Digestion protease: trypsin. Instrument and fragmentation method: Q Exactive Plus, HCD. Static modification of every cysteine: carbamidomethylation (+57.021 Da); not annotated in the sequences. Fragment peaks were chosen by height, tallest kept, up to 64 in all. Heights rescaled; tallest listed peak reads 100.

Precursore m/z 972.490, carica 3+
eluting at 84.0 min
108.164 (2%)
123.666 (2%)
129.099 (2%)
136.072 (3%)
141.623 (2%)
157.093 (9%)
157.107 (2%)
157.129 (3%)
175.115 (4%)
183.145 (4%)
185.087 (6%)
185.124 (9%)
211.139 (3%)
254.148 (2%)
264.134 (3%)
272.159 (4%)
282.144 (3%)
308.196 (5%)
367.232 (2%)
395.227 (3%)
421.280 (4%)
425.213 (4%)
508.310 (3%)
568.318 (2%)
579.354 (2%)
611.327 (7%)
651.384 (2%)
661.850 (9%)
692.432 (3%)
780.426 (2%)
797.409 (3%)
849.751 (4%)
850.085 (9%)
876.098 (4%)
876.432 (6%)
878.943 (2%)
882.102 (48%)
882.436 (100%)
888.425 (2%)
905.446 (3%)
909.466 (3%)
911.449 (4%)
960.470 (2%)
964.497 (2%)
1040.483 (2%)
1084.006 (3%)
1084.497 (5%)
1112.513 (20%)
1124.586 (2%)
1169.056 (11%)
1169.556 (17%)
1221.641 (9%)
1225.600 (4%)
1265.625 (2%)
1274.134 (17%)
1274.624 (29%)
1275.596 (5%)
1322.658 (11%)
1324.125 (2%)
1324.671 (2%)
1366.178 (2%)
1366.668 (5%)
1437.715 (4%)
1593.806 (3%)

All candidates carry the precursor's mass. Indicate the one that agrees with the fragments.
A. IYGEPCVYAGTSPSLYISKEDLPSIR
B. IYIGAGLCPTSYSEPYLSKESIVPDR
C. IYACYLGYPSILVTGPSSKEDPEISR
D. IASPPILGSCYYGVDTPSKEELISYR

D, sequence IASPPILGSCYYGVDTPSKEELISYR.

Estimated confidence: confident, 99%
Interpreted peaks: 425.213: y3; 651.384: y5; 780.426: y6; 909.466: y7; 1124.586: y9; 1221.641: y10; 611.327: y10 2+; 661.850: y11 2+; 1437.715: y12; 1593.806: y14; 797.409: y14 2+; 878.943: y15 2+; 960.470: y16 2+; 1040.483: y17 2+; 1084.006: y18 2+; 1112.513: y19 2+; 1169.056: y20 2+; 1225.600: y21 2+; 1274.134: y22 2+; 882.102: y23 3+; 1366.178: y24 2+; 272.159: b3; 579.354: b6; 692.432: b7; 1322.658: b12; 157.107: y1-H2O; 1265.625: y22-NH3 2+; 254.148: b3-H2O; 264.134: internal-SPP-H2O; 282.144: internal-SPP; 308.196: internal-PPI; 395.227: internal-SPPI; 421.280: internal-PPIL; 882.436: y23 3+ isotope; 1169.556: y20 2+ isotope; 1274.624: y22 2+ isotope; 1366.668: y24 2+ isotope